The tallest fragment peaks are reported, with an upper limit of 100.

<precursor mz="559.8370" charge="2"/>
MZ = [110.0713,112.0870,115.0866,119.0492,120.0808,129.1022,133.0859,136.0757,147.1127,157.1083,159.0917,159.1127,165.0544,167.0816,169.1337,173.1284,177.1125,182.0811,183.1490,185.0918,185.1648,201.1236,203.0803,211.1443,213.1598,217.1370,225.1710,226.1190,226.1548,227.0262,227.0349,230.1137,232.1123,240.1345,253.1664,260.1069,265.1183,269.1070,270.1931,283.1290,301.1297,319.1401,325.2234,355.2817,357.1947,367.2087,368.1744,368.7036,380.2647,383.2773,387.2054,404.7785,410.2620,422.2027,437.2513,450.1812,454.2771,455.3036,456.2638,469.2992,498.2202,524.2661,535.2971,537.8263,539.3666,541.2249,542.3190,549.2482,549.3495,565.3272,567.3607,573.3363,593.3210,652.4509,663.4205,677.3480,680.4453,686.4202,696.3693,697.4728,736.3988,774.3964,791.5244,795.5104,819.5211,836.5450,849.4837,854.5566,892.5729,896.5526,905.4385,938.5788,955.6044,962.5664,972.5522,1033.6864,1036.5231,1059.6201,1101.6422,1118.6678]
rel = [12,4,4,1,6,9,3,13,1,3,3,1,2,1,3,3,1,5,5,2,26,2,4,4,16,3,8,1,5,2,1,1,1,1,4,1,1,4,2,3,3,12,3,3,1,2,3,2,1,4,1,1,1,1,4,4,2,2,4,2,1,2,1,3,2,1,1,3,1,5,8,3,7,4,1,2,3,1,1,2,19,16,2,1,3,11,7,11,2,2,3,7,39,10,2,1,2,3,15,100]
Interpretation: RLIPSLRTY (confidence 99%)
Mods: none
Theoretical neutral mass: 1117.6608 Da
Intensity explained: 40%
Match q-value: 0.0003
Organism: Homo sapiens
Annotation: 112.0870 (R-NH3 immonium), 136.0757 (Y immonium), 182.0811 (y1), 253.1664 (b2-NH3), 265.1183 (y2-H2O), 270.1931 (b2), 283.1290 (y2), 355.2817 (a3), 368.7036 (y6 2+), 383.2773 (b3), 410.2620 (b7-NH3 2+), 422.2027 (y3-NH3), 469.2992 (b8 2+), 539.3666 (a5), 549.3495 (b5-H2O), 567.3607 (b5), 652.4509 (a6), 663.4205 (b6-NH3), 680.4453 (b6), 736.3988 (y6), 819.5211 (b7-NH3), 836.5450 (b7), 849.4837 (y7), 962.5664 (y8), 1118.6678 (precursor)
Apparently also in the isolation window: VLMPKVMHY, charge 2, m/z 559.30; its peaks: 213.1598 (b2), 319.1401 (y2), 450.1812 (y3), 549.2482 (y4), 677.3480 (y5), 774.3964 (y6), 905.4385 (y7)

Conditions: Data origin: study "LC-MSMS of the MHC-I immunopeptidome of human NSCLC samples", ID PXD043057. Species sampled: Homo sapiens. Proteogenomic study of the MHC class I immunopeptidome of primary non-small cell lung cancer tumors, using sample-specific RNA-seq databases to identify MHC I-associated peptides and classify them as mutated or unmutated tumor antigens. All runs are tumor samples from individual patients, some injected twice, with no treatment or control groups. Experimental condition: material: lung tumor tissue; clinical group: non-small cell lung carcinoma; extract: MHC class I immunoprecipitation (W6/32), eluted peptides. Enzyme field: none; sample not digested. Spectra were acquired on orbitrap.